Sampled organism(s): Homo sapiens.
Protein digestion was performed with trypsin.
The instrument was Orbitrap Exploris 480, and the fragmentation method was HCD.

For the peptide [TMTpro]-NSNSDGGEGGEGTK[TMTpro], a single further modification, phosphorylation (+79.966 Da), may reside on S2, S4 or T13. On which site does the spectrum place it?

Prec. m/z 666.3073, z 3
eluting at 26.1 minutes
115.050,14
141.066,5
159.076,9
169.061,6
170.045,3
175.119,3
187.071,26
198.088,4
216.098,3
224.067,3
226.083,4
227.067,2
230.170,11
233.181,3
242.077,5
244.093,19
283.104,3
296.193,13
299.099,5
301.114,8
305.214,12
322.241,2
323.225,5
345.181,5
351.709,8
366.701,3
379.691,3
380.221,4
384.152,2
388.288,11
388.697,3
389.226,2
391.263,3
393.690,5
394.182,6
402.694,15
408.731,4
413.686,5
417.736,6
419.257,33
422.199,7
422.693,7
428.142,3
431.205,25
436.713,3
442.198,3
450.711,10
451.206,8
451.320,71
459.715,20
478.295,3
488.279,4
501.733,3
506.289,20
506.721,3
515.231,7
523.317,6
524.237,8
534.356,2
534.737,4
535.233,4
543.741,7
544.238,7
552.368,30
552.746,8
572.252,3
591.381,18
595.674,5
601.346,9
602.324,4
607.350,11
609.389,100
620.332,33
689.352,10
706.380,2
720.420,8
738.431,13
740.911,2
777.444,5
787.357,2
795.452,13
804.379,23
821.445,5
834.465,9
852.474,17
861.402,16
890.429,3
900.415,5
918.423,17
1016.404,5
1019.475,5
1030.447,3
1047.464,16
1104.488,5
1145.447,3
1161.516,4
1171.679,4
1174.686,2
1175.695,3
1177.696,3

S4 is the site: [TMTpro]-NSNS[Phospho]DGGEGGEGTK[TMTpro]. b2 at 506.289 and b3 at 620.332: consistent with S4, not with S2. The signal assigned to y2 at 552.368, y3 at 609.389 and y6 at 852.474 is compatible with S4 and not with T13.

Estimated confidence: 0.99
Ions assigned: internal GG 115.050; internal GT-H2O 141.066; internal GT 159.076; internal GE-H2O 169.061; internal GE 187.071; internal GGE-H2O 226.083; internal GGE 244.093; y3-H2O^2 296.193; internal GGEG 301.114; intact tag 305.214; y5-H2O^2 389.226; a1 391.263; y6-H2O^2 417.736; b1 419.257; y1 451.320; a2 478.295; b2-H2O 488.279; b2 506.289; y2-H2O 534.356; y2 552.368; y3-H2O 591.381; b3-H2O 602.324; y3 609.389; b3 620.332; b4-H3PO4 689.352; y4-H2O 720.420; y4 738.431; y5-H2O 777.444; y5 795.452; b5-H3PO4 804.379; y6-H2O 834.465; y6 852.474; b6-H3PO4 861.402; b7-H3PO4 918.423; b7 1016.404; b8-H3PO4 1047.464; b9-H3PO4 1104.488; b8 1145.447; b10-H3PO4 1161.516